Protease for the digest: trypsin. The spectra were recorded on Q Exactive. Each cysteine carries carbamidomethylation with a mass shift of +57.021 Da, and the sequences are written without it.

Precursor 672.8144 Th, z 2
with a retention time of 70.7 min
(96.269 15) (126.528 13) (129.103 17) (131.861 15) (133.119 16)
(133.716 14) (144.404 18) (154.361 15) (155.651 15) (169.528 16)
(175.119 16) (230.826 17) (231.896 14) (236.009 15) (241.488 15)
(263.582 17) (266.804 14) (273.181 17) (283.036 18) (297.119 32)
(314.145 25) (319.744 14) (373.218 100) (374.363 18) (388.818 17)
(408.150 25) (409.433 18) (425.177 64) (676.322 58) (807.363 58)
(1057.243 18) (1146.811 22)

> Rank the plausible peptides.
[Gln->pyro-Glu]-QANQLMSTDPTR, very high

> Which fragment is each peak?
* 175.119 = y1
* 297.119 = b3
* 314.145 = internal-ANQ
* 373.218 = y3
* 408.150 = b4-NH3
* 425.177 = b4
* 676.322 = y6
* 807.363 = y7

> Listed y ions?
y1, y3, y6 and y7.

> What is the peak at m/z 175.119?
The peak at m/z 175.119 is the ion y1, which here means the last residue (R), charge 1+.

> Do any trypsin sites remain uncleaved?
Zero.

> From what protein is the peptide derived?
Urocanate hydratase (UROC1, A0A671W113), residues 401 to 412.